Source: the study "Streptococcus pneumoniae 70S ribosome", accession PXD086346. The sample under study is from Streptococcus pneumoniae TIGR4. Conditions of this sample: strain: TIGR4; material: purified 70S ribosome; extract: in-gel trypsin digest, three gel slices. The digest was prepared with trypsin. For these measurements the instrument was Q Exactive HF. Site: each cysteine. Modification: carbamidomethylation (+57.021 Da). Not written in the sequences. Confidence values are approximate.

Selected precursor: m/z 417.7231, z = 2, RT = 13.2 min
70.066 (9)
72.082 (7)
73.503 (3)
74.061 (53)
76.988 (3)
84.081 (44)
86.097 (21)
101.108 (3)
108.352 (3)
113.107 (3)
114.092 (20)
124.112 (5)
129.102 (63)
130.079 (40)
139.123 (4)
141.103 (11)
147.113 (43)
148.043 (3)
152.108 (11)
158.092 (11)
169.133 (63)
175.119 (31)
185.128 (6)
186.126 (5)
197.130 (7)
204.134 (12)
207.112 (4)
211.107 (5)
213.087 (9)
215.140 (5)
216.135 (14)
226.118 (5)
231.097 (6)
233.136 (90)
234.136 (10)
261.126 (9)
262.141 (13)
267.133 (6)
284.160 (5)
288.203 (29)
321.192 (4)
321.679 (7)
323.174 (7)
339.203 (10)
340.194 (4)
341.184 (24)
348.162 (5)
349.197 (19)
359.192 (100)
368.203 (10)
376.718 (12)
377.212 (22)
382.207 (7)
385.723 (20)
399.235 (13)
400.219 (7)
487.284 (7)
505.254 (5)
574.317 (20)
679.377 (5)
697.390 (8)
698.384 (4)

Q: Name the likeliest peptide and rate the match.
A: M(+15.99)ISKPDK, very high

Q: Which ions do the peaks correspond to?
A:
147.113	y1
262.141	y2
359.192	y3
487.284	y4
574.317	y5
261.126	b2
348.162	b3
129.102	y1-H2O
341.184	y3-H2O
197.130	b2-CH4SO
284.160	b3-CH4SO
233.136	a2
385.723	precursor-CH4SO(2+)
70.066	immonium P
84.081	immonium K-NH3
86.097	immonium L/I
101.108	immonium K

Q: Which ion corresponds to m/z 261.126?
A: The signal at m/z 261.126 corresponds to b2, namely the first 2 residues (MI), charge 1+.

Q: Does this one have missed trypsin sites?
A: The peptide contains none.

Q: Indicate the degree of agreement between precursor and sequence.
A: The calculated m/z comes out at 417.7231, for an error of -0.1 ppm.